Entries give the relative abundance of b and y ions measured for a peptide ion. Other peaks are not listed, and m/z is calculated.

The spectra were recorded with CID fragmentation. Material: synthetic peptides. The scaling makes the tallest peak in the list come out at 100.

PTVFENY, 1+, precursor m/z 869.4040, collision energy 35
<peaks>
(296.124; 11) [y2]
(298.176; 9) [b3]
(425.167; 6) [y3]
(445.245; 24) [b4]
(572.235; 34) [y4]
(574.287; 100) [b5]
(671.304; 90) [y5]
(688.330; 99) [b6]
(772.351; 3) [y6]
</peaks>

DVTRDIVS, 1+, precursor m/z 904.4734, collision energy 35
<peaks>
(472.251; 15) [b4]
(587.278; 33) [b5]
(589.330; 2) [y5]
(690.378; 5) [y6]
(700.362; 21) [b6]
(789.446; 100) [y7]
(799.431; 77) [b7]
</peaks>

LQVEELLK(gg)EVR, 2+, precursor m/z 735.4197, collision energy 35
<peaks>
(242.150; 29) [b2]
(274.187; 29) [y2]
(341.218; 13) [b3]
(403.230; 56) [y3]
(470.261; 10) [b4]
(500.793; 2) [y7 2+]
(565.314; 4) [y8 2+]
(598.830; 5) [b9 2+]
(599.304; 14) [b5]
(614.848; 70) [y9 2+]
(645.368; 100) [y4]
(648.364; 2) [b10 2+]
(678.878; 44) [y10 2+]
(712.388; 36) [b6]
(758.452; 70) [y5]
(825.472; 36) [b7]
(871.536; 40) [y6]
(1000.579; 47) [y7]
(1067.609; 40) [b8]
(1129.621; 60) [y8]
(1196.652; 21) [b9]
(1228.690; 76) [y9]
(1295.721; 44) [b10]
</peaks>

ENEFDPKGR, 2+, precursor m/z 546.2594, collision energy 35
<peaks>
(232.140; 5) [y2]
(244.093; 2) [b2]
(360.235; 5) [y3]
(373.135; 5) [b3]
(424.717; 7) [y7 2+]
(457.288; 100) [y4]
(481.738; 14) [y8 2+]
(520.204; 2) [b4]
(572.315; 14) [y5]
(635.231; 14) [b5]
(719.383; 16) [y6]
(848.426; 7) [y7]
</peaks>

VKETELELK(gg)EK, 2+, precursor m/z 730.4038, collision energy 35
<peaks>
(228.171; 11) [b2]
(276.155; 5) [y2]
(350.697; 2) [b6 2+]
(357.213; 19) [b3]
(458.261; 5) [b4]
(518.293; 32) [y3]
(552.301; 2) [y8 2+]
(587.304; 21) [b5]
(592.830; 1) [b9 2+]
(616.822; 3) [y9 2+]
(631.377; 47) [y4]
(657.351; 7) [b10 2+]
(680.870; 74) [y10 2+]
(700.388; 25) [b6]
(760.420; 44) [y5]
(829.430; 20) [b7]
(873.504; 65) [y6]
(942.514; 20) [b8]
(1002.547; 32) [y7]
(1103.594; 65) [y8]
(1184.652; 19) [b9]
(1232.637; 100) [y9]
(1313.695; 16) [b10]
</peaks>

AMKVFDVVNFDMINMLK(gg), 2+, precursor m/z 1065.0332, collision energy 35
<peaks>
(331.180; 2) [b3]
(374.240; 44) [y2]
(430.248; 23) [b4]
(445.744; 2) [b8 2+]
(502.765; 2) [b9 2+]
(505.280; 30) [y3]
(576.299; 4) [b10 2+]
(577.317; 25) [b5]
(619.323; 60) [y4]
(620.297; 11) [y9 2+]
(692.344; 40) [b6]
(699.333; 2) [b12 2+]
(719.365; 3) [y11 2+]
(732.407; 18) [y5]
(755.875; 3) [b13 2+]
(791.412; 58) [b7]
(812.897; 6) [b14 2+]
(850.413; 3) [y13 2+]
(863.448; 38) [y6]
(878.417; 5) [b15 2+]
(890.480; 74) [b8]
(934.959; 8) [b16 2+]
(963.994; 16) [y15 2+]
(978.475; 55) [y7]
(1004.523; 32) [b9]
(1029.515; 6) [y16 2+]
(1125.543; 37) [y8]
(1151.592; 52) [b10]
(1239.586; 100) [y9]
(1266.619; 43) [b11]
(1338.654; 64) [y10]
(1397.659; 17) [b12]
(1437.723; 31) [y11]
(1510.743; 61) [b13]
(1552.750; 27) [y12]
(1624.786; 18) [b14]
(1699.818; 19) [y13]
(1755.827; 36) [b15]
(1798.887; 10) [y14]
(1868.911; 56) [b16]
</peaks>

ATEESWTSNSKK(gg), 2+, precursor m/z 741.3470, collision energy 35
<peaks>
(261.156; 25) [y1]
(302.135; 2) [b3]
(389.251; 17) [y2]
(431.177; 10) [b4]
(476.283; 24) [y3]
(482.746; 6) [y7 2+]
(518.209; 10) [b5]
(526.262; 2) [y8 2+]
(590.326; 32) [y4]
(655.305; 23) [y10 2+]
(677.358; 71) [y5]
(704.289; 15) [b6]
(705.828; 13) [y11 2+]
(778.405; 100) [y6]
(805.336; 8) [b7]
(892.368; 4) [b8]
(964.485; 44) [y7]
(1006.411; 6) [b9]
(1051.517; 44) [y8]
(1093.443; 8) [b10]
(1180.559; 14) [y9]
(1221.538; 12) [b11]
(1309.602; 2) [y10]
</peaks>

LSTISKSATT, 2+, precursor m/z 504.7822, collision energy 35
<peaks>
(201.123; 26) [b2]
(221.113; 11) [y2]
(302.171; 11) [b3]
(379.182; 5) [y4]
(404.724; 32) [y8 2+]
(415.255; 21) [b4]
(445.253; 21) [b9 2+]
(594.309; 100) [y6]
(630.382; 5) [b6]
(707.393; 32) [y7]
(788.451; 21) [b8]
(808.441; 63) [y8]
(889.499; 32) [b9]
(895.473; 11) [y9]
</peaks>

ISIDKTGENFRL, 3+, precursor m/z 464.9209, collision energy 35
<peaks>
(201.123; 13) [b2]
(418.717; 2) [y7 2+]
(422.724; 1) [b8 2+]
(429.234; 2) [b4]
(435.271; 1) [y3]
(482.764; 4) [y8 2+]
(540.278; 22) [y9 2+]
(549.314; 3) [y4]
(596.820; 100) [y10 2+]
(631.330; 15) [b11 2+]
(640.336; 75) [y11 2+]
(836.426; 1) [y7]
</peaks>

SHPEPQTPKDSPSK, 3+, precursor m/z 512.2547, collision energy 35
<peaks>
(225.098; 18) [b2]
(226.100; 2) [b4 2+]
(418.230; 3) [y4]
(542.785; 19) [y10 2+]
(559.267; 1) [b10 2+]
(655.833; 100) [y12 2+]
(758.404; 1) [y7]
(1084.563; 2) [y10]
</peaks>

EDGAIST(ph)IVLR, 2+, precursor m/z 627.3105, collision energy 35
<peaks>
(245.077; 6) [b2]
(288.203; 57) [y2]
(302.098; 5) [b3]
(341.188; 8) [y5 2+]
(373.135; 10) [b4]
(384.704; 6) [y6 2+]
(387.271; 58) [y3]
(441.246; 20) [y7 2+]
(476.765; 7) [y8 2+]
(486.219; 22) [b5]
(500.355; 16) [y4]
(505.276; 14) [y9 2+]
(562.789; 6) [y10 2+]
(573.251; 16) [b6]
(681.370; 26) [y5]
(754.266; 4) [b7]
(768.402; 100) [y6]
(867.350; 10) [b8]
(881.486; 38) [y7]
(952.523; 4) [y8]
(966.418; 9) [b9]
(1009.544; 6) [y9]
(1079.502; 9) [b10]
</peaks>

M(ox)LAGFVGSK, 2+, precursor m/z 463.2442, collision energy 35
<peaks>
(147.113; 2) [y1]
(234.145; 3) [y2]
(261.127; 40) [b2]
(291.166; 14) [y3]
(332.164; 26) [b3]
(333.184; 3) [y7 2+]
(389.185; 4) [b4]
(390.235; 12) [y4]
(536.254; 4) [b5]
(537.303; 6) [y5]
(594.325; 64) [y6]
(635.322; 6) [b6]
(665.362; 100) [y7]
(692.344; 1) [b7]
(778.446; 6) [y8]
(779.376; 4) [b8]
</peaks>